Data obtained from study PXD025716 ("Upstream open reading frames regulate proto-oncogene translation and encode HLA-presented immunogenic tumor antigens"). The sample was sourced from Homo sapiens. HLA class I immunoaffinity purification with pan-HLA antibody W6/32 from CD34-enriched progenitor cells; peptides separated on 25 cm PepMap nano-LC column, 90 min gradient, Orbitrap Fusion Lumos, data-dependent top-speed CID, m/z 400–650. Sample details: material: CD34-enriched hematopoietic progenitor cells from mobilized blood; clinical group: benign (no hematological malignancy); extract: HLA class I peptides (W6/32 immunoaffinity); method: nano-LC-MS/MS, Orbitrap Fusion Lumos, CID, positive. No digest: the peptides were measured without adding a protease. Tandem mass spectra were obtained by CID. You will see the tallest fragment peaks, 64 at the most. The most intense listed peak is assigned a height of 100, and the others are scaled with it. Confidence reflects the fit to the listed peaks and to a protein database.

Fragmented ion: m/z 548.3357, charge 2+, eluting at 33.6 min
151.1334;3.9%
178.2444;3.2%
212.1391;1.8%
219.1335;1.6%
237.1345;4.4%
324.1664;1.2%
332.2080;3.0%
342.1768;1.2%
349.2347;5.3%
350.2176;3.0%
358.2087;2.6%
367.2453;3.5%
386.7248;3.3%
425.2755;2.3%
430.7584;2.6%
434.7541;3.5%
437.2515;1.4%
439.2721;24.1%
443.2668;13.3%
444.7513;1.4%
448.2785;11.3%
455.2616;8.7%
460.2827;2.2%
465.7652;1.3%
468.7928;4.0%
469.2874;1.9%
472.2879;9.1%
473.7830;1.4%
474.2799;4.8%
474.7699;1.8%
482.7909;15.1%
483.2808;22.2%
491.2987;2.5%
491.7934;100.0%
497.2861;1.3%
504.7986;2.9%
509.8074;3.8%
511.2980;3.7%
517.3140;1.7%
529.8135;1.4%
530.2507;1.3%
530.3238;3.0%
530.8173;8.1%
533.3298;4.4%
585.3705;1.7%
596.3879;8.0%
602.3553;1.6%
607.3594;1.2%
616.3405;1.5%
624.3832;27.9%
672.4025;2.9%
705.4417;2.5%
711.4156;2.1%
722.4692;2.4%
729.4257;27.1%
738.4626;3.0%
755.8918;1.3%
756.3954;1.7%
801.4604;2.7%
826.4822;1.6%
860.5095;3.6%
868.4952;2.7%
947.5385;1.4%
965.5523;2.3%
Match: LPRGSIPRSL, very high
Modifications: none
Formula: C48H86N16O13
Error: +0.7 ppm
Protein: DNA replication licensing factor MCM6 (MCM6, Q14566)
Residues: 215-224
Taxon: Homo sapiens
Neutral mass: 1094.657 Da
Order not shown by the fragments: P7-R8
Annotated peaks: 491.7934 [y9(2+)], 624.3832 [b6], 729.4257 [y7], 439.2721 [b8(2+)], 483.2808 [y9-NH3(2+)], 482.7909 [b9(2+)], 443.2668 [y8(2+)], 472.2879 [y4], 455.2616 [y4-NH3], 596.3879 [a6], 349.2347 [b3-H2O], 474.2799 [b9-NH3(2+)], 511.2980 [b5], 860.5095 [b8-NH3], 434.7541 [y8-NH3(2+)], 367.2453 [b3], 350.2176 [b3-NH3], 672.4025 [y6], 868.4952 [y8-NH3], 358.2087 [y3-NH3], 430.7584 [b8-NH3(2+)], 965.5523 [y9-NH3], 711.4156 [y7-H2O], 585.3705 [y5], 219.1335 [y2], 947.5385 [b9-NH3], 473.7830 [b9-H2O(2+)], 607.3594 [b6-NH3]